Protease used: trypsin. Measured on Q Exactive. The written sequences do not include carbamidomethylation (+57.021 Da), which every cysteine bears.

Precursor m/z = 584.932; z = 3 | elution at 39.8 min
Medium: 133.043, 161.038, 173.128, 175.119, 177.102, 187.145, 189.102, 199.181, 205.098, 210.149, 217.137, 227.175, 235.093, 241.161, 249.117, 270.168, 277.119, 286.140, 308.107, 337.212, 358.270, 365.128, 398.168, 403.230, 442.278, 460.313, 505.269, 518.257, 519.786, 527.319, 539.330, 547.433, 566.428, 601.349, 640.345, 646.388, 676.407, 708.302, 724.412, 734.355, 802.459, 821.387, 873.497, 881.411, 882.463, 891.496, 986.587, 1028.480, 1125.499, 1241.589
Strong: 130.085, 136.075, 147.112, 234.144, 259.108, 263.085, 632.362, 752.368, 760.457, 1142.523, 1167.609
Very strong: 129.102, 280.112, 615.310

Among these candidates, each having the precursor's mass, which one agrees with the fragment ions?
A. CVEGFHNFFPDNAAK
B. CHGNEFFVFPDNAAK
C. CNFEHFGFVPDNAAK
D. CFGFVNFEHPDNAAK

Chosen: D (CFGFVNFEHPDNAAK). The counts of b and y ions that match are 4 for A, 4 for B, 4 for C and 11 for D.

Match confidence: very high, 99%
Fragment assignments: y1-H2O 129.102 | y1-NH3 130.085 | a1 133.043 | y1 147.112 | a2 280.112 | b2 308.107 | b3 365.128 | internal PDNA 398.168 | y4 403.230 | y5 518.257 | y6 615.310 | y7-H2O 734.355 | y7 752.368 | y8 881.411 | y9 1028.480 | y10-NH3 1125.499 | y10 1142.523 | y11 1241.589